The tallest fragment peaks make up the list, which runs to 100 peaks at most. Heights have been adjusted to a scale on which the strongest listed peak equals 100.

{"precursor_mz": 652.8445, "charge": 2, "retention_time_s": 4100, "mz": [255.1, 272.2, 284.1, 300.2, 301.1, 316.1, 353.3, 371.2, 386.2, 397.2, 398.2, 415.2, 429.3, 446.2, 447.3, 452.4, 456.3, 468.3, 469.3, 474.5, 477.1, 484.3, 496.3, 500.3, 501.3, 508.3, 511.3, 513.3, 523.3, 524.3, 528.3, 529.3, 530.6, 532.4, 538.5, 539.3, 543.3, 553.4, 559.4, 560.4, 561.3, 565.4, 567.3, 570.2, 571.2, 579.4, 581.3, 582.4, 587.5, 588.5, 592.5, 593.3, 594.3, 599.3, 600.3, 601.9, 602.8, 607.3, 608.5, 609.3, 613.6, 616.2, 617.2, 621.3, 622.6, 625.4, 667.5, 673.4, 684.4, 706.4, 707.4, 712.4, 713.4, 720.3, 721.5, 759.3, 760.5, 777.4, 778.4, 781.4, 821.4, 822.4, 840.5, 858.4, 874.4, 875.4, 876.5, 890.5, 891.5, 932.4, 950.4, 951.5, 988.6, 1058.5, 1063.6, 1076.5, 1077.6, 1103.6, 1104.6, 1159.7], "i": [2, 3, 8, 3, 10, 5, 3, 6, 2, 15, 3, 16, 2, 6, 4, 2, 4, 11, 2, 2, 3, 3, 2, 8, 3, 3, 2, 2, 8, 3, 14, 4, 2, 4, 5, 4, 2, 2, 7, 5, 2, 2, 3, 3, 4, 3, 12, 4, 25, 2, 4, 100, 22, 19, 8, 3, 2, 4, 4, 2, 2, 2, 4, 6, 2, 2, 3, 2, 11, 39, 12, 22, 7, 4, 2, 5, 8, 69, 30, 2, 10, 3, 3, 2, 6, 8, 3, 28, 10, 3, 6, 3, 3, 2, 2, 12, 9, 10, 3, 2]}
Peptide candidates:
  MPWLAIPFSSR - 0.99
PTMs: none
Elemental formula: C62H93N15O14S
Calculated mass: 1303.6747 Da
Mass error: -0.2 ppm
Backbone bonds with an ion: 7 of 10
From protein: Tryparedoxin, putative (Tc00.1047053509997.30, Q4D1B8)
Residues whose order the peaks leave open: F8-R11
Identified fragments: 593.3 -> y5 | 777.4 -> y7 | 706.4 -> y6 | 778.4 -> y7 isotope | 890.5 -> y8 | 587.5 -> y10²⁺ | 594.3 -> y5 isotope | 712.4 -> b6 | 599.3 -> b5 | 415.2 -> b3 | 397.2 -> b3-H2O | 528.3 -> b4 | 707.4 -> y6 isotope | 1076.5 -> y9 | 581.3 -> b5-H2O | 684.4 -> a6 | 891.5 -> y8 isotope | 1077.6 -> y9 isotope | 500.3 -> a4 | 600.3 -> b5 isotope | 713.4 -> b6 isotope | 582.4 -> b5-H2O isotope | 529.3 -> b4 isotope | 398.2 -> b3-H2O isotope | 496.3 -> y4

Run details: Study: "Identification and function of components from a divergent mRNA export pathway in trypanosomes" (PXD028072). Sample organism: Trypanosoma cruzi Dm28c. Recorded for this sample: strain: Dm28c; genotype: wild type. The digest was prepared with trypsin. Instrument used: LTQ Orbitrap XL ETD. Fragments were measured at unit resolution, so match them within 0.5 m/z.